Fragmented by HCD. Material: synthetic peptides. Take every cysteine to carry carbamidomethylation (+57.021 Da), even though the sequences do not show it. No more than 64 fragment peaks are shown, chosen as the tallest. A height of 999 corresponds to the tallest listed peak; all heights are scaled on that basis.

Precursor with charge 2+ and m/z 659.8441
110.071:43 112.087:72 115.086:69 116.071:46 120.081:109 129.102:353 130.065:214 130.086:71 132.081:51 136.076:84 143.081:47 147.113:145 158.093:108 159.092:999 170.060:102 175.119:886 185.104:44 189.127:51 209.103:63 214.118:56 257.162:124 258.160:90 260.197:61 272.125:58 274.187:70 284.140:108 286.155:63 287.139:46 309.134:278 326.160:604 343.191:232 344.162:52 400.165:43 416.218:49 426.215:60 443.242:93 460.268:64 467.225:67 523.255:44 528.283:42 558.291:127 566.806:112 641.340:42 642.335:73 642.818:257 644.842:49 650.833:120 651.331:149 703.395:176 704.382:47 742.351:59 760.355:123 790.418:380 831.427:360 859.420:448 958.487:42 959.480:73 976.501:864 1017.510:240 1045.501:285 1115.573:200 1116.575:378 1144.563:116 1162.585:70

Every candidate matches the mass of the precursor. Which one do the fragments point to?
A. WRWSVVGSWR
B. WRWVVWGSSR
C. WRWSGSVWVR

(C)
Matched fragment ions of the b and y series: 8 for A, 6 for B and 13 for C.

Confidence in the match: confident, 99%
Peak assignments: 175.12 (y1+), 274.19 (y2+), 460.27 (y3+), 703.40 (y6+), 790.42 (y7+), 976.50 (y8+), 566.81 (y9++), 343.19 (b2+), 760.36 (b6+), 859.42 (b7+), 1045.50 (b8+), 523.26 (b8++), 1144.56 (b9+), 158.09 (y1-NH3+), 257.16 (y2-NH3+), 443.24 (y3-NH3+), 958.49 (y8-H2O+), 959.48 (y8-NH3+), 1115.57 (y9-NH3+), 558.29 (y9-NH3++), 326.16 (b2-NH3+), 742.35 (b6-H2O+), 831.43 (a7+), 1017.51 (a8+), 1116.58 (a9+), 650.83 (precursor-H2O++), 651.33 (precursor-NH3++), 258.16 (int VW-CO), 286.16 (int VW), 112.09 (immonium R-NH3), 159.09 (immonium W)